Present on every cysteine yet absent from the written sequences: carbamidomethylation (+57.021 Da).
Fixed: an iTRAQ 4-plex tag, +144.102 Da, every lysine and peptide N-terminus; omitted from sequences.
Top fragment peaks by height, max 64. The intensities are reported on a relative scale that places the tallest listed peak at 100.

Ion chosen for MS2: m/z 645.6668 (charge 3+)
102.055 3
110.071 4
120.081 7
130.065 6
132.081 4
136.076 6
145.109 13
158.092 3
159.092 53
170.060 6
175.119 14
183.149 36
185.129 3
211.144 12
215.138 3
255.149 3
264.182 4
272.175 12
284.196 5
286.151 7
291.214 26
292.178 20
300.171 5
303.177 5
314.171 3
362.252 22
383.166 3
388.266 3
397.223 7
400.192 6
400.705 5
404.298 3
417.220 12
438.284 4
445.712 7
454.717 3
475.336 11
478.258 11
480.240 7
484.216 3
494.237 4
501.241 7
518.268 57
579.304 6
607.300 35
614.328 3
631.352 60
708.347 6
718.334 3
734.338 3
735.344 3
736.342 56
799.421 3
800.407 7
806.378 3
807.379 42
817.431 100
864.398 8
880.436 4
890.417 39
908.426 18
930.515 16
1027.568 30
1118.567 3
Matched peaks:
102.055 immonium E
120.081 immonium F
145.109 tag ion
158.092 y1-NH3
159.092 immonium W
175.119 y1
183.149 internal PI-CO
211.144 internal PI
215.138 internal IT
264.182 a1
272.175 internal IW-CO
286.151 y2-NH3
292.178 b1
300.171 internal IW
303.177 y2
397.223 internal PIW
400.192 y3-NH3
400.705 y6-NH3²⁺
417.220 y3
478.258 b2
501.241 y4-NH3
518.268 y4
579.304 a3
607.300 b3
614.328 y5-NH3
631.352 y5
708.347 a4
718.334 b4-H2O
736.342 b4
799.421 y6-H2O
800.407 y6-NH3
807.379 b5
817.431 y6
880.436 a6
890.417 b6-H2O
908.426 b6
930.515 y7
1027.568 y8
1118.567 b8
Hits:
* FWEEATPIWITNQR, 0.99
Mods: only the fixed ones
Molecular formula: C88[13C]3H131N22[15N]O24
Calculated monoisotopic mass: 1933.9808 Da
Precursor error: -1.2 ppm
Bonds covered: 13 of 13
Neutral mass: 1933.979 Da

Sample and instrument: Taxonomy: Mus musculus. Enzyme used for proteolysis: trypsin. Source instrument: Q Exactive.